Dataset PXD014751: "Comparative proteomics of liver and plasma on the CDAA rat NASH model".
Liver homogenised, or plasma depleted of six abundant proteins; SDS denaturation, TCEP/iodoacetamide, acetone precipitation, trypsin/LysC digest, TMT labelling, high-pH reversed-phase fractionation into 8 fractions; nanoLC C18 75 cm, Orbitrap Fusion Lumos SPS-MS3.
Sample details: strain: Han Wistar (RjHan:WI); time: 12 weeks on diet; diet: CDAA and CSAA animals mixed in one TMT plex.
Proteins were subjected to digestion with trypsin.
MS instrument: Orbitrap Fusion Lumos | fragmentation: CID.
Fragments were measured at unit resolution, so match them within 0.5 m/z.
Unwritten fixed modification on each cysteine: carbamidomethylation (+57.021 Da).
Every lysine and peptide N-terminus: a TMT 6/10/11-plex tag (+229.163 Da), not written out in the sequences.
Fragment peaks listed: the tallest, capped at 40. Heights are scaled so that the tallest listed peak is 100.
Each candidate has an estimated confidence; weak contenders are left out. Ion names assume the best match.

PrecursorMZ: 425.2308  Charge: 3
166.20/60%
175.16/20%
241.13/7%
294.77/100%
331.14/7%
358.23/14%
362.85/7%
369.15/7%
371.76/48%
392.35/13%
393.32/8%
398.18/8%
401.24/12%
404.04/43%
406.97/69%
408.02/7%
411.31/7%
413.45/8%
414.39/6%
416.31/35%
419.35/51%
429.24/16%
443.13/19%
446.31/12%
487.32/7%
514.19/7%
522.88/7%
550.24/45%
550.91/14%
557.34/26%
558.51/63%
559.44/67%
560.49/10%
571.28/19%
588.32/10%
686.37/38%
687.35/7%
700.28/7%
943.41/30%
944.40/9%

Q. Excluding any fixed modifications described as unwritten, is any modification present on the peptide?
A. No.

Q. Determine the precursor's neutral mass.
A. The value is 1272.671 Da, the product of (m/z − 1.00728) and 3.

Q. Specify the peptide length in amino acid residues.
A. A total of 8 residues.

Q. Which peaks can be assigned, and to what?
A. 175.16 = y1, 331.14 = y2, 166.20 = y2^2, 557.34 = y4, 686.37 = y5, 401.24 = y6^2, 588.32 = b3, 294.77 = b3^2, 943.41 = b6, 550.24 = b7^2, 392.35 = y6-H2O^2, 571.28 = b3-NH3, 700.28 = b4-NH3, 419.35 = p-H2O^3, 687.35 = y5 13C, 944.40 = b6 13C

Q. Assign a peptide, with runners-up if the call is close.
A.
1. SRDEPERR (99%)

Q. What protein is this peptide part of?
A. Merlin (Nf2, Q63648), residues 348 to 355.

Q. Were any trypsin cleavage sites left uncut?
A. Total missed: 2 (after R2 and R7).